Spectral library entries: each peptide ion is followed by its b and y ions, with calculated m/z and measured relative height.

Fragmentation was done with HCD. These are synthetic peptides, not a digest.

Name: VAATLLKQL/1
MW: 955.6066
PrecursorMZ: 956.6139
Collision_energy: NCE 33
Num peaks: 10
171.113 116 b2
242.150 336 b3
260.160 257 y2
343.198 454 b4
388.255 989 y3
456.282 999 b5
501.340 216 y4
569.366 391 b6
697.461 134 b7
825.519 759 b8

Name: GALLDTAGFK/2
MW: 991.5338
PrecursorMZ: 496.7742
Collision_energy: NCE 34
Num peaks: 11
129.066 208 b2
147.113 398 y1
242.150 608 b3
294.181 153 y2
351.203 290 y3
422.240 177 y4
468.263 64 y9++
523.287 323 y5
638.314 974 y6
751.398 999 y7
864.483 159 y8

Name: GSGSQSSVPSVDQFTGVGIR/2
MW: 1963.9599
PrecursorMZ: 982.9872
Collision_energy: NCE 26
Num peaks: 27
145.061 4 b2
175.119 16 y1
288.203 4 y2
289.114 13 b4
345.224 56 y3
417.173 29 b5
444.293 7 y4
501.314 27 y5
504.205 25 b6
591.237 24 b7
602.362 28 y6
687.872 7 y13++
690.305 119 b8
749.430 18 y7
787.358 5 b9
838.934 3 y16++
877.489 46 y8
973.458 11 b11
992.516 72 y9
1088.485 3 b12
1091.584 17 y10
1178.616 24 y11
1275.669 999 y12
1374.738 60 y13
1461.770 50 y14
1548.802 48 y15
1620.750 3 b17

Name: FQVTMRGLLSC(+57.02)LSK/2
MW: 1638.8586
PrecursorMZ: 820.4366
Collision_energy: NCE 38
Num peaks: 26
147.113 382 y1
234.145 874 y2
276.134 999 b2
347.229 163 y3
375.203 95 b3
467.252 53 b8++
476.250 68 b4
507.260 114 y4
523.794 30 b9++
594.292 170 y5
633.339 30 y11++
682.873 29 y12++
707.376 63 y6
746.902 54 y13++
763.392 118 b6
877.481 81 y8
933.497 236 b8
1033.582 56 y9
1046.582 212 b9
1133.614 218 b10
1164.623 75 y10
1265.670 551 y11
1293.644 271 b11
1364.739 239 y12
1406.728 56 b12
1493.760 44 b13

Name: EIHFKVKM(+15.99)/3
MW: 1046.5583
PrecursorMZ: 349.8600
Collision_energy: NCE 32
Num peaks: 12
166.053 820 y1
261.159 65 y4++
294.148 999 y2
334.694 193 y5++
380.193 110 b3
393.217 660 y3
403.223 591 y6++
441.763 159 b7++
521.312 373 y4
527.261 56 b4
668.380 296 y5
754.425 39 b6

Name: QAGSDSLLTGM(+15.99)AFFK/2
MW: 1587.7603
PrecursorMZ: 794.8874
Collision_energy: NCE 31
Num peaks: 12
147.113 559 y1
200.103 372 b2
294.181 299 y2
441.250 165 y3
659.299 148 b7
716.344 637 y6
817.391 999 y7
930.475 978 y8
1043.559 203 y9
1130.591 248 y10
1389.672 255 y13
1460.709 144 y14

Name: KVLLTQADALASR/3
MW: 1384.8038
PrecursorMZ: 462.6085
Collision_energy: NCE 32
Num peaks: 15
175.119 372 y1
223.640 52 y4++
228.171 34 b2
262.151 173 y2
333.188 999 y3
341.255 124 b3
446.272 523 y4
454.339 184 b4
517.309 504 y5
555.386 119 b5
632.336 466 y6
683.445 100 b6
703.373 297 y7
869.509 104 b8
940.546 54 b9

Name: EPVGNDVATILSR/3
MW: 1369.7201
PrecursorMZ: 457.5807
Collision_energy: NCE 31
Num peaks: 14
175.119 61 y1
244.663 70 y4++
262.151 41 y2
295.187 33 y5++
375.235 999 y3
488.319 501 y4
497.235 26 b5
589.367 647 y5
612.262 276 b6
660.404 468 y6
711.331 115 b7
759.472 18 y7
782.368 62 b8
883.416 18 b9

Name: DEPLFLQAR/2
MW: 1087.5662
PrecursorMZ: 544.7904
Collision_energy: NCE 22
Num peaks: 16
175.119 5 y1
245.077 89 b2
246.156 10 y2
317.687 1 y5++
342.130 27 b3
374.215 28 y3
422.756 999 y7++
455.214 23 b4
487.299 64 y4
602.282 20 b5
634.367 99 y5
715.366 7 b6
747.451 26 y6
843.425 2 b7
844.504 137 y7
914.462 1 b8

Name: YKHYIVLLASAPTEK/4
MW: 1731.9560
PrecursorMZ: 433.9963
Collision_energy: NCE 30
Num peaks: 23
147.113 179 y1
237.632 584 y4++
273.150 20 y5++
276.155 201 y2
292.166 29 b2
353.190 18 b5++
377.203 283 y3
402.724 109 b6++
429.224 38 b3
459.266 441 b7++
474.256 999 y4
481.273 14 y13+++
515.808 270 b8++
545.293 147 y5
551.326 81 b9++
592.288 45 b4
632.325 239 y6
703.362 68 y7
705.372 108 b5
804.440 101 b6
917.524 208 b7
1030.608 33 b8
1101.646 19 b9

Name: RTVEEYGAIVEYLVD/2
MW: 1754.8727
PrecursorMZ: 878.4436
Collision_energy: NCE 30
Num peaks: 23
134.045 15 y1
233.113 313 y2
346.197 54 y3
357.224 19 b3
418.201 41 b7++
453.719 240 b8++
486.267 51 b4
509.261 29 y4
510.261 609 b9++
559.796 656 b10++
615.310 140 b5
624.317 424 b11++
638.303 17 y5
705.849 80 b12++
762.391 22 b13++
778.373 89 b6
835.394 80 b7
906.432 701 b8
1019.516 895 b9
1118.584 299 b10
1247.627 999 b11
1410.690 404 b12
1523.774 141 b13

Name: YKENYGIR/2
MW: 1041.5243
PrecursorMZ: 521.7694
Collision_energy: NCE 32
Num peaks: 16
175.119 58 y1
268.129 4 b4++
288.203 11 y2
292.166 122 b2
345.224 70 y3
376.190 2 y6++
421.208 64 b3
440.238 415 y7++
508.288 76 y4
535.251 9 b4
622.331 249 y5
698.314 5 b5
751.373 999 y6
755.336 3 b6
868.420 6 b7
879.468 83 y7

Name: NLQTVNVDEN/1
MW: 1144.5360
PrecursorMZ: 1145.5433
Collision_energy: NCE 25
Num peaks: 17
133.061 11 y1
228.134 58 b2
262.103 22 y2
356.193 227 b3
377.130 97 y3
457.241 325 b4
476.199 44 y4
556.309 300 b5
590.242 377 y5
670.352 288 b6
689.310 194 y6
769.420 999 b7
790.358 216 y7
884.447 145 b8
918.416 167 y8
1013.490 190 b9
1031.500 25 y9